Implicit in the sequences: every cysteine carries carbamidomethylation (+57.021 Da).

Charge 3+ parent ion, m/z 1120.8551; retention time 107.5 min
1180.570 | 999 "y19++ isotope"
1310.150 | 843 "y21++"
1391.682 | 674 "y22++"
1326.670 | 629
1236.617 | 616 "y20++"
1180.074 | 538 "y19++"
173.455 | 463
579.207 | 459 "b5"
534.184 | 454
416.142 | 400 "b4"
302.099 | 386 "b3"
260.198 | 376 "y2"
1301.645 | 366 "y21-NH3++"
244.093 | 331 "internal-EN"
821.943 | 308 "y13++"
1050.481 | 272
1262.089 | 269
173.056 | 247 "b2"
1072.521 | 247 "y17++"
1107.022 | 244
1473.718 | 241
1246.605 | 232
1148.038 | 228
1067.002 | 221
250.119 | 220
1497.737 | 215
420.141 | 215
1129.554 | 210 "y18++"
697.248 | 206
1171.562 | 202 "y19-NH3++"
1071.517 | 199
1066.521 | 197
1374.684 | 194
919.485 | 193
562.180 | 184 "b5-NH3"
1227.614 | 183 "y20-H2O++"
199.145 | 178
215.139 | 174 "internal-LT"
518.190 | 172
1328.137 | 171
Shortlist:
1. DGENYYFLTNEEQDINREIEREDIDLK (0.90)
Modifications: none; Calculated mass: 3359.5430 Da; Precursor mass error: +0.1 ppm; Share of listed intensity explained: 59%; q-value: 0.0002; Source protein: ATP--cob(I)alamin adenosyltransferase (HMPREF0397_1337, D5RDQ2); Residues: 538-564; Order taken from the database: D1-G2, E11-D14, I15-D25, L26-K27

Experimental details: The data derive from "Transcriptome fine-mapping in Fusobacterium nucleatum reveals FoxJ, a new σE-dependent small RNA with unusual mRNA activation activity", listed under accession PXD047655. Sample species: Fusobacterium nucleatum subsp. nucleatum ATCC 23726. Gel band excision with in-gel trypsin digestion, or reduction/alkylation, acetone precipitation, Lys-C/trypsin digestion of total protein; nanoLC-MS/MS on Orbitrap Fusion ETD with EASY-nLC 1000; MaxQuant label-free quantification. Sample conditions: strain: ATCC 23726; material: cells; genome: NZ_CP028109.1. The digestion used trypsin. Measured on Orbitrap Fusion (HCD).